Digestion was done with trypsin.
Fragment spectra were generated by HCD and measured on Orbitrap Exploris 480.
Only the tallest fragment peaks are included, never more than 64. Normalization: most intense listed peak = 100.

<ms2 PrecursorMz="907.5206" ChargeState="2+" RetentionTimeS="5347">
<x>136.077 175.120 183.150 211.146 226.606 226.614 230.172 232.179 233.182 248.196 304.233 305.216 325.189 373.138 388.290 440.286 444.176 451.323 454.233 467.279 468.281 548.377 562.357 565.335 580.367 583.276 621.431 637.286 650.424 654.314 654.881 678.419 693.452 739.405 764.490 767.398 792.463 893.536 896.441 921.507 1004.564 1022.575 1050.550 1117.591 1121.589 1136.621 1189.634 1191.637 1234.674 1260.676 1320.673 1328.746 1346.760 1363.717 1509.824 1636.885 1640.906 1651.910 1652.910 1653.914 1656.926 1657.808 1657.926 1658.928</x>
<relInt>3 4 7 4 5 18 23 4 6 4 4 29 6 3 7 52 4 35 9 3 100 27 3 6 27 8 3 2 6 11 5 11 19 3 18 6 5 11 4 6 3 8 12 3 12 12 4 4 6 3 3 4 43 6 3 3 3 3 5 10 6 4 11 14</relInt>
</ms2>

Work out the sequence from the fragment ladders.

Given a precursor m/z of 907.5206 and a charge of 2+, the neutral mass equals 1813.027 Da.

Starting from water plus a proton (19.018), the y series reads from the C-terminus:
y1 451.323: +432.305 = K(+304.21)
y2 580.367: +129.044 = E
y3 693.452: +113.085 = L/I
y4 764.490: +71.038 = A
y5 893.536: +129.046 = E
y6 1022.575: +129.039 = E
y7 1136.621: +114.046 = N
y9 1346.760: +210.139 = a gap, perhaps L/I + P
Difference between MH+ and the last y ion: 467.27 = Y with the terminal +304.21

b fragments, read from the N-terminus, starting with one proton (1.007):
b1 468.281: +467.274 = Y with the terminal +304.21
b2 565.335: +97.054 = P
b3 678.419: +113.084 = L/I
b4 792.463: +114.044 = N
b5 921.507: +129.044 = E
b6 1050.550: +129.043 = E
b7 1121.589: +71.039 = A
b8 1234.674: +113.085 = L/I
b9 1363.717: +129.043 = E
Between the last b ion and the whole peptide (MH+ - H2O): 432.31 = K(+304.21)

The matching peptide is [+304.2071]-YPINEEALEK[+304.2071]; 1813.012 Da is its calculated mass. The mass differences alone cannot distinguish L from I.

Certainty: 99%
Fragment matches:
mz,ion
451.323,y1
580.367,y2
693.452,y3
764.490,y4
893.536,y5
1022.575,y6
1136.621,y7
1346.760,y9
468.281,b1
565.335,b2
678.419,b3
792.463,b4
921.507,b5
1050.550,b6
1121.589,b7
1234.674,b8
1363.717,b9
562.357,y2-18
1004.564,y6-18
1328.746,y9-18
440.286,a1
650.424,a3
183.150,int(PI-28)
211.146,int(PI)
325.189,int(PIN)
373.138,int(NEE)
444.176,int(NEEA)
454.233,int(PINE)
583.276,int(PINEE)
654.314,int(PINEEA)
136.077,Y immonium
305.216,intact tag